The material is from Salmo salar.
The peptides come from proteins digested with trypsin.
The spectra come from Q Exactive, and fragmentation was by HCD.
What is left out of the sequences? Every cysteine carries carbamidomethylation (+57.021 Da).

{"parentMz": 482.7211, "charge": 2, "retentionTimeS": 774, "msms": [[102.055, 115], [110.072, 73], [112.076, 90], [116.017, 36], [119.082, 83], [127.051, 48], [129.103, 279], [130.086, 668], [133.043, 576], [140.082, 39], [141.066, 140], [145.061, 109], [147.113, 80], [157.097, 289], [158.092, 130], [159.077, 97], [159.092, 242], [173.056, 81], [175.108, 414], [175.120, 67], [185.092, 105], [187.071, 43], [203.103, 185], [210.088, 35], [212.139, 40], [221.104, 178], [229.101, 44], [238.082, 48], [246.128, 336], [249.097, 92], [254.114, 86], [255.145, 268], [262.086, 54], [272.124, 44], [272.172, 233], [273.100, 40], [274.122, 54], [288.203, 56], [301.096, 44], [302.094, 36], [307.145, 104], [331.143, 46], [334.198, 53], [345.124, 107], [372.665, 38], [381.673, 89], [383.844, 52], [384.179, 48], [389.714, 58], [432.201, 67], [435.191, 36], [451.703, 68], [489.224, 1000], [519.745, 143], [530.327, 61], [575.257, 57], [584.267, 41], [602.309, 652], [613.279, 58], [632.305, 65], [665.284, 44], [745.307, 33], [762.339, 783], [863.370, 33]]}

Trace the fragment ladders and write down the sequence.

The 2+ precursor ion, m/z 482.7211, has neutral mass 963.428 Da.

The y ions, taken from the C-terminus, build up from water plus a proton (19.018):
y1 175.120: +156.102 = R
y2 272.172: +97.052 = P
y3 432.201: +160.029 = C(+57.02)
y4 489.224: +57.023 = G
y5 602.309: +113.085 = L/I
y6 762.339: +160.030 = C(+57.02)
The whole peptide (MH+) lies 202.10 above the last y ion, matching possibly A + M, or T + T

These steps get as far as [gap 202.10]CLGCPR, leaving the gaps open. Leu and Ile weigh the same, so both are written L.

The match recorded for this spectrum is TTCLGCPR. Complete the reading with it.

202.10 Da is TT, whose residues add up to 202.095.
Calculated mass 963.427 Da; observed 963.428 Da.

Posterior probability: 99%
Peaks accounted for: 489.224 is y4+; 762.339 is y6+; 602.309 is y5+; 133.043 is Imm-C(cam); 175.108 is a2+; 246.128 is internal CL-CO; 255.145 is y2-NH3+; 272.172 is y2+; 203.103 is b2+; 158.092 is y1-NH3+; 345.124 is b3-H2O+; 185.092 is b2-H2O+; 381.673 is y6++; 175.120 is y1+; 432.201 is y3+; 274.122 is internal CL; 262.086 is internal TC; 331.143 is internal CLG; 745.307 is y6-NH3+